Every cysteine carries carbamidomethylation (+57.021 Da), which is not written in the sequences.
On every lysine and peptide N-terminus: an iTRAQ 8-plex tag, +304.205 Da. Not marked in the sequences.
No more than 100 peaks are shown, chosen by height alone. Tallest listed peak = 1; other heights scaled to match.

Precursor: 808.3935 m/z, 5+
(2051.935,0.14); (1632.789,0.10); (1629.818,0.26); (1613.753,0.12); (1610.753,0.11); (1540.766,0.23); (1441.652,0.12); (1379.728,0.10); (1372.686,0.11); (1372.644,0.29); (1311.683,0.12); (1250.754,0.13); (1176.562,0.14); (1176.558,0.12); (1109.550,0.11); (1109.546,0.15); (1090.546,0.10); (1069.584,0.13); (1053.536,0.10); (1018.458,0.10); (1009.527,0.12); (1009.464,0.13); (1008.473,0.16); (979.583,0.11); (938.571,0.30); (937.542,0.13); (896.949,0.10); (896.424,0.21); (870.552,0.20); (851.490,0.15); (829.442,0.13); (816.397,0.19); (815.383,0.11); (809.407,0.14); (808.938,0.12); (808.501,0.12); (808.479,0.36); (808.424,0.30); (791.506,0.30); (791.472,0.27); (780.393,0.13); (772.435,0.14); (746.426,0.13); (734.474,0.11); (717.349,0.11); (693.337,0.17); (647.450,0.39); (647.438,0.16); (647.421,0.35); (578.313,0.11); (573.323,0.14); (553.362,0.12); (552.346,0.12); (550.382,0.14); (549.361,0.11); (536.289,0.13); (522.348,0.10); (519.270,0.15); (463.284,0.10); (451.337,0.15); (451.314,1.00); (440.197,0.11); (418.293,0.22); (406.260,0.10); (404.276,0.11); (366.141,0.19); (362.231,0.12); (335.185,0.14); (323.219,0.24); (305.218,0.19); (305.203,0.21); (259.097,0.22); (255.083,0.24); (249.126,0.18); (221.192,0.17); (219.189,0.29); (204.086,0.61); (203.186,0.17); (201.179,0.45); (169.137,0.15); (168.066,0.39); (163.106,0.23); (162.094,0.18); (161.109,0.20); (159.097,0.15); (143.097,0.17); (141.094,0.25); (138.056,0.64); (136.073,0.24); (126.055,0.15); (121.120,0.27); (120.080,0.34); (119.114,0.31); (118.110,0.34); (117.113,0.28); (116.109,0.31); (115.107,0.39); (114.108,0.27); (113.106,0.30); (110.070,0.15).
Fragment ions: nothing assigned
Ranked matches: unidentified

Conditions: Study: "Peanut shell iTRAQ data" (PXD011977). The origin of the sample is Arachis hypogaea. Sample conditions: run type: fraction series; material: shell; extract: high-pH reversed-phase peptide fraction; itraq channels: mixed treatment conditions. Digested with trypsin. Data acquired on TripleTOF 5600.